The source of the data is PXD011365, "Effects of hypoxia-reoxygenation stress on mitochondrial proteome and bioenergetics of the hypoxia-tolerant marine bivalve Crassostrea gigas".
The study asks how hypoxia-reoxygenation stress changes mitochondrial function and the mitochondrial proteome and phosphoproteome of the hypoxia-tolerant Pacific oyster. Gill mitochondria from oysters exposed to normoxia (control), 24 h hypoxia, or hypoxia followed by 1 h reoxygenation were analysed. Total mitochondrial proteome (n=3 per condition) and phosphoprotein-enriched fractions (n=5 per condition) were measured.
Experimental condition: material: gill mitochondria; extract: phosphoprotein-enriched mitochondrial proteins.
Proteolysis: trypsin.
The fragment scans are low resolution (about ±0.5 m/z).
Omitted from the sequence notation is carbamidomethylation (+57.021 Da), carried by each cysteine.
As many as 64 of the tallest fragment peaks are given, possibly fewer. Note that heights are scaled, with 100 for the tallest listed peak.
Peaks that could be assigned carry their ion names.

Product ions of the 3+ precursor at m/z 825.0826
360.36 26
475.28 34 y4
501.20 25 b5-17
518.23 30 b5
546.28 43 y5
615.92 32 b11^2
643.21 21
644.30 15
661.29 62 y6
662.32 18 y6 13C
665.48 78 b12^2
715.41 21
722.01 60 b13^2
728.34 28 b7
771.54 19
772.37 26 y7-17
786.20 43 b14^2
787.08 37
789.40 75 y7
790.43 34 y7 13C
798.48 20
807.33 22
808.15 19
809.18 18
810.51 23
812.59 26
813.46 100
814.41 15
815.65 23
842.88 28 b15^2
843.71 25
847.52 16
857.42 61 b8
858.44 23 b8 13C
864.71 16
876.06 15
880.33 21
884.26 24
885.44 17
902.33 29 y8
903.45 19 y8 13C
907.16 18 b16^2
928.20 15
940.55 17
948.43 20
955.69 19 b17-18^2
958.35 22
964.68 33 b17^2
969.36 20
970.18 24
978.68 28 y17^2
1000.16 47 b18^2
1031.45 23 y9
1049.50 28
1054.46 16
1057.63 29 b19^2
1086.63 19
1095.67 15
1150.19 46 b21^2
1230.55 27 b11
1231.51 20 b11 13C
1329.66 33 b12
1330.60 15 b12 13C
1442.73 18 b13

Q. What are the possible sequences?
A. QGANFPIEPYIVLELQDADGQR
Probability correct: 0.99

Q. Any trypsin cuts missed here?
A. It has none.